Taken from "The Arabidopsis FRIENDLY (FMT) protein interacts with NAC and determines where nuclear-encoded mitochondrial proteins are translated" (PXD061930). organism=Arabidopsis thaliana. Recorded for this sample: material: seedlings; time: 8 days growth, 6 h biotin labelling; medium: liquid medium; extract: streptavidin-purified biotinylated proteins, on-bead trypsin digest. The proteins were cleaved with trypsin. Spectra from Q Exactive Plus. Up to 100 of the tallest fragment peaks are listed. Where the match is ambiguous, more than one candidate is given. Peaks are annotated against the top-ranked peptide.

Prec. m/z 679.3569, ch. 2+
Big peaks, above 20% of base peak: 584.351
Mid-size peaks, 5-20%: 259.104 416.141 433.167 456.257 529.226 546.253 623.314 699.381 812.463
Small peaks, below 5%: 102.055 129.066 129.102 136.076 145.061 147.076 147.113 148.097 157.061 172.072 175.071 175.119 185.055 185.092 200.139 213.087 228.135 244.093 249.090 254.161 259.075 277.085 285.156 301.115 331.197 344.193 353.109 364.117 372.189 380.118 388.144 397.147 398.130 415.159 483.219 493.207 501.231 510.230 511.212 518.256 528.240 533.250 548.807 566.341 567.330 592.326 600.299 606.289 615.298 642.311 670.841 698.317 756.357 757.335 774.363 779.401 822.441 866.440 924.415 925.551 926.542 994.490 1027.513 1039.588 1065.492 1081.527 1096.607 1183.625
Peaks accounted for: 584.351: y5 | 812.463: y7 | 546.253: b6 | 416.141: b5-NH3 | 699.381: y6 | 529.226: b6-NH3 | 259.104: SGN internal | 433.167: b5 | 925.551: y8 | 774.363: b8 | 254.161: PR internal | 147.076: a2 | 244.093: b3-H2O | 331.197: y3 | 518.256: a6 | 175.071: b2 | 1096.607: y10 | 372.189: SGNI internal | 1039.588: y9 | 415.159: b5-H2O | 528.240: b6-H2O | 157.061: b2-H2O | 592.326: y11++ | 129.102: y1-H2O | 301.115: b4-H2O | 147.113: y1 | 1027.513: b10 | 566.341: y5-H2O | 567.330: y5-NH3 | 185.092: PS internal | 670.841: prec-NH3++ | 213.087: DP internal | 548.807: y10++ | 285.156: GNI internal | 200.139: NI-CO internal | 756.357: b8-H2O | 228.135: NI internal | 172.072: GN internal | 642.311: b7-NH3 | 757.335: b8-NH3 | 145.061: SG internal
Best candidate: SSSGNILDPRPSK
Match probability: 0.99
Not ruled out: none
Modified residues: none
Formula: C56H96N18O21
Mass error: -0.4 ppm
Explained intensity: 71%
Termini: one end was not made by the enzyme
Order taken from the database: P9-R10, P11-S12